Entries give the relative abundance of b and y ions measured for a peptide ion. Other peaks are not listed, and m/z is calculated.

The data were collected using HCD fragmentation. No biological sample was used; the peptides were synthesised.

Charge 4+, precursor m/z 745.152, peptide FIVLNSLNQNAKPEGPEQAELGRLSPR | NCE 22
261.160 815 b_2
360.228 495 b_3
399.751 8 y_7^2+
451.581 2 y_12^3+
473.312 142 b_4
545.953 51 y_15^3+
563.820 7 y_10^2+
587.355 54 b_5
588.651 34 y_16^3+
612.331 11 y_17^3+
650.345 26 y_18^3+
671.878 11 b_12^2+
674.387 32 b_6
676.868 13 y_12^2+
693.031 26 y_19^3+
705.378 21 y_13^2+
731.045 168 y_20^3+
768.740 138 y_21^3+
769.900 6 y_14^2+
787.471 9 b_7
797.751 270 y_22^3+
818.426 156 y_15^2+
835.765 694 y_23^3+
836.106 999 b_23^3+
873.460 568 y_24^3+
873.801 873 b_24^3+
882.474 6 y_16^2+
906.482 806 y_25^3+
944.177 11 y_26^3+
975.014 6 y_18^2+
1096.064 6 y_20^2+
1214.653 11 b_11

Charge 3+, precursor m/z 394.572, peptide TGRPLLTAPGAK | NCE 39
147.113 267 y_1
158.092 48 b_3^2+
159.076 39 b_2
186.616 173 y_4^2+
218.150 160 y_2
263.161 24 b_5^2+
275.171 327 y_3
315.178 295 b_3
372.224 999 y_4
412.230 78 b_4
443.261 137 y_5
525.314 583 b_5
544.309 116 y_6
638.398 139 b_6
739.446 64 b_7

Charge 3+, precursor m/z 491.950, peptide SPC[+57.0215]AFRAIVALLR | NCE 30
175.119 100 y_1
185.092 50 b_2
288.203 35 y_2
345.123 31 b_3
360.168 41 b_6^2+
401.287 42 y_3
456.311 33 y_8^2+
472.324 124 y_4
529.845 128 y_9^2+
565.364 340 y_10^2+
571.393 184 y_5
645.379 999 y_11^2+
693.906 165 y_12^2+
755.514 46 y_7
790.366 41 b_7

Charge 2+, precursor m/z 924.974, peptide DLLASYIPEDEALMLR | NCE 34
175.119 100 y_1
229.118 320 b_2
288.203 27 y_2
342.202 307 b_3
413.239 131 b_4
419.243 32 y_3
500.271 57 b_5
532.328 11 y_4
537.268 50 y_9^2+
593.810 6 y_10^2+
603.365 56 y_5
663.335 67 b_6
732.407 127 y_6
776.419 22 b_7
847.434 51 y_7
867.461 6 y_15^2+
976.477 29 y_8
1073.530 999 y_9
1186.614 182 y_10
1349.677 73 y_11
1436.709 83 y_12
1507.746 23 y_13